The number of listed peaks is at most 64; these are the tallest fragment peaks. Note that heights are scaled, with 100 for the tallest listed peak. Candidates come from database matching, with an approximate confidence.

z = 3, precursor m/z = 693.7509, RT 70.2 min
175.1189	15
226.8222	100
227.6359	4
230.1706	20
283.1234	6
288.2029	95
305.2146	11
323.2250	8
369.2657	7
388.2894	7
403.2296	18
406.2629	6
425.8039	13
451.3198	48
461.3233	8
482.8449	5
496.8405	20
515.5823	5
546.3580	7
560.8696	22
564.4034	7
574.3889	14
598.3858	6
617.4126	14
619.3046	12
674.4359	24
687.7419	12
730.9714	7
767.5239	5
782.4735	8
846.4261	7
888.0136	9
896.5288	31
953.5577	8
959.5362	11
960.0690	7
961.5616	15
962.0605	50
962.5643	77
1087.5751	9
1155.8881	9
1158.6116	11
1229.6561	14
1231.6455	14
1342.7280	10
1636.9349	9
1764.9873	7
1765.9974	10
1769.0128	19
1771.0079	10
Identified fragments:
175.12: y_1
288.20: y_2
305.21: cleaved tag
369.27: b_1^2
403.23: y_3
425.80: b_2^2
461.32: b_3^2
496.84: b_4^2
560.87: b_5^2
617.41: b_6^2
619.30: y_5
674.44: b_7^2
687.74: prec-18^3
730.97: b_8^2
846.43: y_7
888.01: b_11-17^2
896.53: b_11^2
1087.58: y_9
1158.61: y_10
1229.66: y_11
1342.73: y_12
Rank 1: [+304.2071]-K[+304.2071]LAAQLNLTDDIR
Certainty: firm, 99%
Modified residues: a TMTpro tag on the N-terminus and a TMTpro tag on K1
Chemical formula: C79[13C]14H161N21[15N]4O27
Matched intensity: 42%
Precursor neutral mass: 2078.231 Da
Stretches of unproven order: T9-D10

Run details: The peptides come from proteins digested with trypsin. Data were collected on Orbitrap Fusion Lumos.